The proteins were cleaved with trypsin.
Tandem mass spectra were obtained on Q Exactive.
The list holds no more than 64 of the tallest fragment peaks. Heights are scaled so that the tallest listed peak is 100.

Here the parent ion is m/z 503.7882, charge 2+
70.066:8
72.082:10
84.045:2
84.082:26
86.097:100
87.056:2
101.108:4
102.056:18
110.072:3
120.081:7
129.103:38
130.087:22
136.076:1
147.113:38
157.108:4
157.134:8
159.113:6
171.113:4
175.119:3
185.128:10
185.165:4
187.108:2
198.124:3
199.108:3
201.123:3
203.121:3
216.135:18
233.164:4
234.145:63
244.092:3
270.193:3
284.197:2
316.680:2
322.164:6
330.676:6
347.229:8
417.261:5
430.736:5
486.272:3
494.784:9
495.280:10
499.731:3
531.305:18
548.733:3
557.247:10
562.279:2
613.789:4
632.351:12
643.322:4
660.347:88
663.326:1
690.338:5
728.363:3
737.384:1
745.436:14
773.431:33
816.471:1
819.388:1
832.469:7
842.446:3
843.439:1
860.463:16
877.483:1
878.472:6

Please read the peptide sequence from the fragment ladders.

At charge 2+, a precursor m/z of 503.7882 gives a neutral mass of 1005.562 Da.

Stepping through the y ions from the C-terminus, beginning from water plus a proton (19.018):
y1 147.113: +128.095 = K
y2 234.145: +87.032 = S
y3 347.229: +113.084 = L/I
y 737.384: +390.155 = residues not identified by this step
From the final y ion to the full peptide (MH+): 269.19 = tentatively L/I + R, order unknown

b fragments, read from the N-terminus, starting with one proton (1.007):
b2 270.193: +269.186 = tentatively L/I + R, order unknown
b3 417.261: +147.068 = F
b4 531.305: +114.044 = N
b5 660.347: +129.042 = E
b6 773.431: +113.084 = L/I
b7 860.463: +87.032 = S
Step from the last b ion to MH+ less water: 128.10 = K

Together the steps give <269.186>FNELSK, with each open stretch written as its mass. Read L as L or I.

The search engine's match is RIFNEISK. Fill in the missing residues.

269.186 Da is RI, whose residues add up to 269.185.
The peptide's calculated mass is 1005.561 Da.

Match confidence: almost certain
Fragment matches: [(147.11, "y1"), (234.15, "y2"), (347.23, "y3"), (737.38, "y6"), (270.19, "b2"), (417.26, "b3"), (531.31, "b4"), (660.35, "b5"), (330.68, "b5 2+"), (773.43, "b6"), (860.46, "b7"), (430.74, "b7 2+"), (129.10, "y1-H2O"), (130.09, "y1-NH3"), (216.14, "y2-H2O"), (643.32, "b5-NH3"), (322.16, "b5-NH3 2+"), (842.45, "b7-H2O"), (843.44, "b7-NH3"), (632.35, "a5"), (745.44, "a6"), (832.47, "a7"), (494.78, "parent-H2O 2+"), (495.28, "parent-NH3 2+"), (201.12, "int. IS"), (244.09, "int. NE"), (84.05, "immonium E-H2O"), (84.08, "immonium K-NH3"), (86.10, "immonium L/I"), (87.06, "immonium N"), (101.11, "immonium K"), (102.06, "immonium E"), (120.08, "immonium F")]